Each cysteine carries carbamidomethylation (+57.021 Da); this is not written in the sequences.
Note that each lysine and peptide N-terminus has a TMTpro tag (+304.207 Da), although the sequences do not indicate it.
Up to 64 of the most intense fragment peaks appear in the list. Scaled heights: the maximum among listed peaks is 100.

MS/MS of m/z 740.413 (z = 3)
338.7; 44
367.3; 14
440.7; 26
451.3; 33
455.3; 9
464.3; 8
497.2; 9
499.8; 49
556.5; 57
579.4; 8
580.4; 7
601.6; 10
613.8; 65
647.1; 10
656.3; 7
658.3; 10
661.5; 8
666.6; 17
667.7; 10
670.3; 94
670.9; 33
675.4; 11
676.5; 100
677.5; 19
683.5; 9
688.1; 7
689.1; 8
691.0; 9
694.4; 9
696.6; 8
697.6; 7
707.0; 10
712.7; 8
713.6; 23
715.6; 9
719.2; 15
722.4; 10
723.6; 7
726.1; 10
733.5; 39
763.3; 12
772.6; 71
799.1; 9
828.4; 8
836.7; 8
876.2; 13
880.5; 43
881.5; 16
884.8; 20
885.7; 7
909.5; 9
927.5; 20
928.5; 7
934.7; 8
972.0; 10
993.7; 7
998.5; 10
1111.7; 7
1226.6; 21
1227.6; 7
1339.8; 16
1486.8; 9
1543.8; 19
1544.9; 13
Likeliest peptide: YSDGSIALDIFGPQK (prob. 0.99)
Elemental formula: C89[13C]14H161N19[15N]4O30
Calculated monoisotopic mass: 2218.2131 Da
Share of listed intensity explained: 72%
Bonds covered: 9 of 14
Protein: Tyrosine-protein phosphatase non-receptor type 13 (PTPN13, Q12923)
Precursor neutral mass: 2218.217 Da
Peaks accounted for:
* 676.5 = y3
* 670.3 = b3 or b10²⁺
* 772.6 = b12²⁺
* 613.8 = b9²⁺
* 556.5 = b8²⁺
* 499.8 = b7²⁺
* 338.7 = y3²⁺
* 880.5 = y5
* 733.5 = y4
* 451.3 = y1
* 440.7 = y5²⁺
* 1226.6 = b9
* 927.5 = b6
* 884.8 = b14²⁺
* 1543.8 = b12
* 677.5 = y3 M+1
* 881.5 = y5 M+1
* 1339.8 = b10
* 367.3 = y4²⁺
* 1544.9 = b12 M+1
* 647.1 = y9²⁺
* 998.5 = b7
* 1486.8 = b11
* 909.5 = b6-H2O
* 497.2 = y6²⁺
* 661.5 = b10-H2O²⁺
* 579.4 = y2
* 464.3 = b6²⁺
* 1227.6 = b9 M+1
* 928.5 = b6 M+1
* 1111.7 = b8
* 993.7 = y6

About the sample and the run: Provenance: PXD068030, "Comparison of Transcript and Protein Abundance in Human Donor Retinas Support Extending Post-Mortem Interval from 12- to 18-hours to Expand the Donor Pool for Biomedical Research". The sample analysed here came from Homo sapiens. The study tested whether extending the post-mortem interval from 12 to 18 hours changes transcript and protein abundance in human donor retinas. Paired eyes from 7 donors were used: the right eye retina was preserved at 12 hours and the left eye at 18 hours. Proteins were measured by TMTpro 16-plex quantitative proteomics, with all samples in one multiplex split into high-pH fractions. Sample conditions: material: retina (macular punch inferior to fovea); mixed in multiplex: post-mortem interval 12 h and 18 h, 7 donors; fraction: high pH fraction 30% acetonitrile. Protease for the digest: trypsin. Acquisition: CID on Orbitrap Eclipse. Fragments were measured at unit resolution, so match them within 0.5 m/z.